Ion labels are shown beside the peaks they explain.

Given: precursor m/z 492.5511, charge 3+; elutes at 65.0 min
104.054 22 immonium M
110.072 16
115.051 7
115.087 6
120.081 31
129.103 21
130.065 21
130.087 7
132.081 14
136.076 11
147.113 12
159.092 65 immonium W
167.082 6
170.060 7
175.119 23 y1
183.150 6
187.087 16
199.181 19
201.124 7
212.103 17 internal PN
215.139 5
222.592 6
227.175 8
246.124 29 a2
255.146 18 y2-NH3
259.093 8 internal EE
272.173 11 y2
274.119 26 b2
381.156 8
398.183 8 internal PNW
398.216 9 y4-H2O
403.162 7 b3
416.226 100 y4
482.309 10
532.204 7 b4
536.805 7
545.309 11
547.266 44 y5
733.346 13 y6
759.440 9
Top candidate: SWEEPNWMGSPR, 99%
Calculated mass: 1474.6299 Da | From protein: Mitochondrial dynamics protein MIEF1 (MIEF1, Q9NQG6) | Position in protein: 70-81 | Organism: Homo sapiens | Neutral mass: 1474.631 Da | Order not shown by the fragments: S1-W2, P5-N6, G9-S10

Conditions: Species: Homo sapiens. Sample details: material: kidney tissue; method: LC-MS/MS, Q Exactive HF. Cleavage enzyme: trypsin. Fragmentation type: HCD.